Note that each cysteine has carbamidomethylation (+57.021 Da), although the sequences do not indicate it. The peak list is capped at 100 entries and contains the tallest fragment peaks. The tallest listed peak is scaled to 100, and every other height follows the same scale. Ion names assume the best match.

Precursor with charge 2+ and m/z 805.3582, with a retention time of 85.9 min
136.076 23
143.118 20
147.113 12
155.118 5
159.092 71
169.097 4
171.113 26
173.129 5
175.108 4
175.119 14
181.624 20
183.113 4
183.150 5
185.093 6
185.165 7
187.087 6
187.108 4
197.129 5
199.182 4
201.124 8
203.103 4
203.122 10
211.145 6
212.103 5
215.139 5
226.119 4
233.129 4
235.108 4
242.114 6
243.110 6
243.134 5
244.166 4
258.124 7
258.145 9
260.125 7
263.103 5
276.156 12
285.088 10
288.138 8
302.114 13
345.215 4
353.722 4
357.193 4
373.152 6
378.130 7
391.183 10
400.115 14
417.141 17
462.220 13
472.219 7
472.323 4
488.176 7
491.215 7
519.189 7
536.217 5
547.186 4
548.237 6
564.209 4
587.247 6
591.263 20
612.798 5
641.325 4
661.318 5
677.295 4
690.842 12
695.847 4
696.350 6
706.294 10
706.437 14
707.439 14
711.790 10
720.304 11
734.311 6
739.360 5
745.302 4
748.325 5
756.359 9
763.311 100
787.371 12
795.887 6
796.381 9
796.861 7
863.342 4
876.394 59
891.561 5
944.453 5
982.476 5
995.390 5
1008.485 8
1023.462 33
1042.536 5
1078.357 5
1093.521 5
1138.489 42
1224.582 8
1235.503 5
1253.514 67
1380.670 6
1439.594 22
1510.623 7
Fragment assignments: y7 (763.31); imm. W (159.09); y11 (1253.51); y8 (876.39); y10 (1138.49); y9 (1023.46); b2 (171.11); y12 (1439.59); y5 (591.26); a2 (143.12); internal-WDD (417.14); y4 (462.22); internal-WD (302.11); y1 (147.11); y2 (276.16); y12++ (720.30); y3 (391.18); y12-NH3++ (711.79); y6 (706.29); y2-H2O (258.15); internal-AW (258.12); y13 (1510.62); b4 (472.22); internal-DDFL (491.22); internal-AWDD (488.18); internal-DDF (378.13); b5 (587.25); b6 (734.31); y7-H2O++ (373.15); internal-DF (263.10); y11-H2O (1235.50); internal-WDDF (564.21); internal-DF-CO (235.11); y7-H2O (745.30); b3 (357.19)
Likeliest peptide: VAWDDFLGDEADEK
Certainty: high
Chemical formula: C71H100N16O27; Backbone bonds with an ion: 13 of 13; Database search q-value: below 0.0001

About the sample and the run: Origin (species): Cricetulus griseus. The sample: strain: CHO-K1GS (non-antibody producing); material: cell pellet; medium: CD FortiCHO with 4 mM L-glutamine; treatment: cycloheximide before harvest; dose: 100 µg/ml for 5 min; time: 96 h (exponential phase). Proteins were cut into peptides with trypsin. Recorded with HCD fragmentation (instrument: Orbitrap Eclipse).